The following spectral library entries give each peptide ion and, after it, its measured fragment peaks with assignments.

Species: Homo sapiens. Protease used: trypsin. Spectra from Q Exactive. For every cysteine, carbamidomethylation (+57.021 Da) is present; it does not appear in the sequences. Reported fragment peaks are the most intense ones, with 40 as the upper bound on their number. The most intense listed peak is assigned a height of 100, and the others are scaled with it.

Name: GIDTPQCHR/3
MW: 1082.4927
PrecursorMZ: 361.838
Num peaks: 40
140.143 1
143.117 37 a2
144.063 19
147.112 1
149.023 5
157.107 1 y1-H2O
171.075 2
171.112 5 b2
175.118 11 y1
189.086 10 internal DT-CO
197.128 2
217.081 3 internal DT
219.090 2
226.117 6 internal PQ
246.155 2
257.170 2
267.111 6
285.165 8
312.176 2 y2
340.650 2 y5-NH3^2+
356.239 2
374.249 4
384.232 3
472.204 18 y3
489.275 4
499.258 5
516.286 2
583.235 3 y4-NH3
586.293 1
600.263 22 y4
603.316 3
627.317 1
662.279 5
680.291 2 y5-NH3
697.316 100 y5
704.364 10
798.363 4 y6
886.495 4
895.377 5 y7-H2O
913.386 2 y7
Reliability: confident, 99%

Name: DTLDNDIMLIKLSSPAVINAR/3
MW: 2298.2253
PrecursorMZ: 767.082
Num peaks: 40
144.065 16
159.091 29
189.086 31 a2
203.065 31
215.138 35 internal TL
217.081 25 b2
226.117 30
243.132 45
244.164 48
260.106 18
312.154 21 b3-H2O
316.148 33
325.186 37
355.159 21
445.192 33 b4
458.186 14 internal LDND
740.439 86 y7
798.400 20
827.471 50 y8
914.502 100 y9
927.972 31
961.530 48
1010.545 16
1017.559 18
1027.585 77 y10
1072.552 21
1089.595 54
1155.679 95 y11
1202.678 43
1268.760 25 y12
1303.723 45
1432.786 17
1512.888 18 y14
1595.814 35
1706.867 87
1723.879 21
1855.976 46
1952.018 14
1970.055 82 y18
2083.156 33 y19
Reliability: confident, 99%

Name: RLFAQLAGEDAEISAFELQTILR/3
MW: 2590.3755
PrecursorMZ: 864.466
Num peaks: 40
159.090 9
175.117 15 y1
187.070 5 internal GE
277.116 6 internal FE
288.201 14 y2
302.095 5 internal GED
373.133 6 internal AGED
401.283 7 y3
502.331 17 y4
531.284 12
616.351 15 b5
630.389 22 y5
644.369 20
729.435 24 b6
743.475 31 y6
757.450 14
800.472 28 b7
803.368 6
857.492 8 b8
872.516 37 y7
903.386 5
943.529 12
960.565 7
986.535 13 b9
1019.581 71 y8
1069.609 17
1072.574 7
1090.620 41 y9
1101.559 39 b10
1172.595 33 b11
1177.651 85 y10
1273.656 5
1290.729 16 y11
1301.638 100 b12
1414.714 6 b13
1415.701 5
1483.740 7 b14-H2O
1572.785 6 b15
1806.799 9
1989.873 5
Reliability: confident, 99%

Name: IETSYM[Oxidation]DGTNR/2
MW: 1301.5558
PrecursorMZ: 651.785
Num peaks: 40
171.077 6
175.119 13 y1
215.139 48 a2
243.133 43 b2
260.196 11
289.162 5 y2
298.139 8
303.177 5
334.141 6
369.178 7
377.144 14
447.231 38 y4
483.268 5
562.257 35 y5
631.313 7
634.311 13
636.333 5
642.787 10 parent-H2O^2+
645.300 14
649.325 11
654.345 100
709.297 40 y6
778.389 29
808.352 19
833.408 9
870.400 4
871.415 9
872.357 45 y7
873.404 21
895.398 25
897.410 10
915.434 11
915.444 8
959.386 52 y8
996.437 62 y9-CH4SO
1012.495 40
1060.434 80 y9
1125.463 5
1189.487 9 y10
1594.787 18
Reliability: confident, 99%

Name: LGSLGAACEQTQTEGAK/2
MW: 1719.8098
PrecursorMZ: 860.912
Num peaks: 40
171.112 8 b2
173.128 4
175.119 4
240.134 18 b3-H2O
258.144 24 b3
275.172 13 y3
308.088 10
311.171 3
315.165 4 internal GSLG
325.222 7
343.233 9
355.198 6
368.191 6
386.204 4 y4-H2O
400.257 3
404.213 4 y4
439.227 5
454.264 3
481.274 8 b6-H2O
505.261 18 y5
633.320 6 y6
734.370 29 y7
828.393 13
845.413 7
847.401 4
933.493 4
973.459 4 y9-H2O
987.389 3
991.471 33 y9
1059.515 4
1134.462 4 y10-NH3
1137.499 3
1151.499 84 y10
1204.514 3 y11-H2O
1222.535 100 y11
1247.586 15
1293.572 39 y12
1350.593 100 y13
1702.803 18
1718.856 47
Reliability: confident, 99%